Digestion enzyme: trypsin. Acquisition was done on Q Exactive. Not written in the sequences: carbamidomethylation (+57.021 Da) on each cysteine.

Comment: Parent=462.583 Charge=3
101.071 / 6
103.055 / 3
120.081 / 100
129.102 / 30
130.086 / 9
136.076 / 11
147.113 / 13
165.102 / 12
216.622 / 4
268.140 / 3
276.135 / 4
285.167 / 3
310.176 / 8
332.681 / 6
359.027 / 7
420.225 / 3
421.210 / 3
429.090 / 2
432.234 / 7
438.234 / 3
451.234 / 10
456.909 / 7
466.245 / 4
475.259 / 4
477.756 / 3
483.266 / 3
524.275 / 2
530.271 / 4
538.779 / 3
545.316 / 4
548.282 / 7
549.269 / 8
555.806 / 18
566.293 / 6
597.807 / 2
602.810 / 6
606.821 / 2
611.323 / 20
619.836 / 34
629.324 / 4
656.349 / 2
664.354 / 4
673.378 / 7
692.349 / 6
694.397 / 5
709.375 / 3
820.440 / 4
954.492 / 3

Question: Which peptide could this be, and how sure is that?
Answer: FQRPYKQQYK (99%)

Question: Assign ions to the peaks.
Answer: 147.113 -> y1 +K | 310.176 -> y2 +Y | 438.234 -> y3 +Q | 566.293 -> y4 +Q | 694.397 -> y5 +K | 954.492 -> y7 +PY | 477.756 -> y7 2+ | 555.806 -> y8 2+ +R | 619.836 -> y9 2+ +Q | 276.135 -> b2 +FQ | 432.234 -> b3 +R | 216.622 -> b3 2+ | 692.349 -> b5 +PY | 820.440 -> b6 +K | 538.779 -> b8 2+ +QQ | 129.102 -> y1-H2O | 130.086 -> y1-NH3 | 420.225 -> y3-H2O | 421.210 -> y3-NH3 | 548.282 -> y4-H2O | 549.269 -> y4-NH3 | 466.245 -> b7-NH3 2+ | 530.271 -> b8-NH3 2+ | 664.354 -> a5 | 456.909 -> p-NH3 3+ | 285.167 -> int(QR) | 545.316 -> int(RPYK) | 101.071 -> imm. Q | 120.081 -> imm. F | 136.076 -> imm. Y

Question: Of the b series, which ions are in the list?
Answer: b2, b3, b5, b6 and b8.

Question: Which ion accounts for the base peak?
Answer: That's imm. F at m/z 120.081, in other words the immonium ion of phenylalanine.